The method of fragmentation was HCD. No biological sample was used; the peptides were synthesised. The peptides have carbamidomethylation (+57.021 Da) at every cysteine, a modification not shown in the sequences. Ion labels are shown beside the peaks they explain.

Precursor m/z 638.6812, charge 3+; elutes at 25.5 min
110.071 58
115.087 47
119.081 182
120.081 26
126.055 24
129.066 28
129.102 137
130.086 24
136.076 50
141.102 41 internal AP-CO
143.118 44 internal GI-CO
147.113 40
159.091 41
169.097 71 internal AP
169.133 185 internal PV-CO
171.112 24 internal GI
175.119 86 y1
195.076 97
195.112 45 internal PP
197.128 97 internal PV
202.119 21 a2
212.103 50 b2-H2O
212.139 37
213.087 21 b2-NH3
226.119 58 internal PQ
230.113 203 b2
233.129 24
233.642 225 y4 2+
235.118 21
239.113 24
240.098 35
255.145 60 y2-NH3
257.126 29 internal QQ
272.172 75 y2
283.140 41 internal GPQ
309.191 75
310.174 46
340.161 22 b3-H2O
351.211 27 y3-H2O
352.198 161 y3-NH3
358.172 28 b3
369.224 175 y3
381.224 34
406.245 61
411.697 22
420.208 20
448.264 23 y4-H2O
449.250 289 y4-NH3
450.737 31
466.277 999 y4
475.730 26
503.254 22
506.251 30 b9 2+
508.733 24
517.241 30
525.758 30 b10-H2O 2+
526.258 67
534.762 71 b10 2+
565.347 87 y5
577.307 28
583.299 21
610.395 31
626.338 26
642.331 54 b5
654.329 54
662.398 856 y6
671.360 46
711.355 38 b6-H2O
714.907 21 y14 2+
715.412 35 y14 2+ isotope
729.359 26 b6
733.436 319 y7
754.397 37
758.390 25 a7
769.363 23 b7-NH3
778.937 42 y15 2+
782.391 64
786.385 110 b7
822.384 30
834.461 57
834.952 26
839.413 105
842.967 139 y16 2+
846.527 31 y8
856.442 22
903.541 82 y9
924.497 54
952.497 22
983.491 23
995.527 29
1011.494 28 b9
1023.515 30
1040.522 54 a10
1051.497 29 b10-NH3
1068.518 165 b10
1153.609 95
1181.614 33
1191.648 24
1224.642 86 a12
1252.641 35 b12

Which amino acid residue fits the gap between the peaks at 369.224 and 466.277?
Gap 97.053: proline (P), residue mass 97.053.

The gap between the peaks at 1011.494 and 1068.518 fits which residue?
The separation is 57.024, consistent with glycine (G) at residue mass 57.021.

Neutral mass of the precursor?
1913.022 Da, which is the difference m/z − 1.00728 multiplied by 3.

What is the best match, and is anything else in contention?
TQQQRSGPQGIAPVPPPR
Probability: 99%

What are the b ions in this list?
b2, b3, b5, b6, b7, b9, b10 and b12.

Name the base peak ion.
m/z 466.277, ion y4, the last 4 residues (PPPR), charge 1+.